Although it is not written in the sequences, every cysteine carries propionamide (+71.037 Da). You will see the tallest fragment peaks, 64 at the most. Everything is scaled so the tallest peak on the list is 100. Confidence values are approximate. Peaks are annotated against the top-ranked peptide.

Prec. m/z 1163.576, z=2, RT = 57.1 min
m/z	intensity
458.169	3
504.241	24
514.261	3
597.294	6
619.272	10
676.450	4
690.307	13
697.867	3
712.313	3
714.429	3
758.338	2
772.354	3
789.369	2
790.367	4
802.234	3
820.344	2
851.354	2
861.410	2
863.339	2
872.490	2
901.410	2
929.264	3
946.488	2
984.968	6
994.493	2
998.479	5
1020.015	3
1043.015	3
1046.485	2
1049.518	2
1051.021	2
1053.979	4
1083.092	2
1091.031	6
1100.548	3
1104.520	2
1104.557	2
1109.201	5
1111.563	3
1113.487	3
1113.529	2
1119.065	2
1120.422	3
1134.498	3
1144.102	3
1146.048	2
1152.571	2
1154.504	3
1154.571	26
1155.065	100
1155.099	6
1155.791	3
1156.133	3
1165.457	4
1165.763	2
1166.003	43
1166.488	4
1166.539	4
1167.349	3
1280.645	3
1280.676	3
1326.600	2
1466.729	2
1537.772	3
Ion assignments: y4 at 504.241 | y5 +N(+0.98) at 619.272 | y6 +A at 690.307 | y7 +V at 789.369 | y12 at 1280.645 | b5 at 514.261 | b10 at 1046.485 | b14 at 1466.729 | b15 +A at 1537.772 | y7-NH3 at 772.354 | y21-NH3 2+ at 1091.031 | prec-H2O 2+ at 1154.571 | prec-NH3 2+ at 1155.065
Leading candidate: QTIGNSCGTIGLIHAVAN(+0.98)NQDK
Estimated confidence: 60%
Observed mass: 2325.137 Da

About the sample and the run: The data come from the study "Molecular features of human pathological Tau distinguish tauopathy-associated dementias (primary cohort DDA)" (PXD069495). Species of origin: Homo sapiens. Conditions of this sample: material: cerebral cortex; clinical group: chronic traumatic encephalopathy; extract: sarkosyl-insoluble fraction. Protease for the digest: trypsin. Note that the instrument was timsTOF Pro.